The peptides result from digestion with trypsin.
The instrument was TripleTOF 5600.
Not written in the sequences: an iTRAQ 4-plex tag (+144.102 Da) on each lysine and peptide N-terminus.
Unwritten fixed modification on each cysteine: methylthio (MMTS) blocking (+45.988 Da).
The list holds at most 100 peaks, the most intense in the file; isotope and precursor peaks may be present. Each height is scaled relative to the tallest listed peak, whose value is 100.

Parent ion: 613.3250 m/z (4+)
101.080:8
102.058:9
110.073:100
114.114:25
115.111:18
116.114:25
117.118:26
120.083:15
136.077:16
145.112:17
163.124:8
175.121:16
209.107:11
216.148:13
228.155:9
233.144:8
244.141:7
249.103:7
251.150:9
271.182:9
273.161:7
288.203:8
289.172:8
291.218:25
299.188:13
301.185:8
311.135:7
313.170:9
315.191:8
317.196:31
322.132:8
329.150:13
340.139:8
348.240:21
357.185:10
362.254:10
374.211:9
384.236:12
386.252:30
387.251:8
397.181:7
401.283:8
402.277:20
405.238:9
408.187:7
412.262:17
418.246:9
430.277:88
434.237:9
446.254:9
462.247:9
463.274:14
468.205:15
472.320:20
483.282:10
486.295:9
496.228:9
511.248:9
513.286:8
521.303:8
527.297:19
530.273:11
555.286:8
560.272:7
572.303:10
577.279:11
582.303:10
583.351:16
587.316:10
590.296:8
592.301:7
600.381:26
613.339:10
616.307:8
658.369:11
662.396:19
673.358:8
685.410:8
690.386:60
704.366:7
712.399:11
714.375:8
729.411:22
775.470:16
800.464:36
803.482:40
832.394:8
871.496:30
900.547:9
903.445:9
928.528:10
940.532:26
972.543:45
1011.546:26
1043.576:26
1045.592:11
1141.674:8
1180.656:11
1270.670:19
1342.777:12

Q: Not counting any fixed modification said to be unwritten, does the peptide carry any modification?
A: The answer is no.

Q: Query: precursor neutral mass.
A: 2449.271 Da, i.e. (m/z − 1.00728) × 4.

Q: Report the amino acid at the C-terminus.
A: Arginine, symbol R.

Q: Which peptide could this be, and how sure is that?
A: ATLPYIHAMQHATAAEQAILR [very high]

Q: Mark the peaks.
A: 175.121 y1; 288.203 y2; 401.283 y3; 472.320 y4; 600.381 y5; 729.411 y6; 800.464 y7; 871.496 y8; 972.543 y9; 1043.576 y10; 1180.656 y11; 216.148 b1; 317.196 b2; 430.277 b3; 690.386 b5; 803.482 b6; 940.532 b7; 1270.670 b10; 704.366 b11(2+); 228.155 y4-NH3(2+); 583.351 y5-NH3; 712.399 y6-NH3; 513.286 y10-H2O(2+); 582.303 y11-NH3(2+); 299.188 b2-H2O; 412.262 b3-H2O; 402.277 a3; 662.396 a5; 251.150 int IH; 110.073 immonium H; 136.077 immonium Y; 114.114 reporter ion; 115.111 reporter ion; 116.114 reporter ion; 117.118 reporter ion

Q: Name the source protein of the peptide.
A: Octaprenyl diphosphate synthase (DN052_10795, A0A2W1K2D7), residues 236 to 256.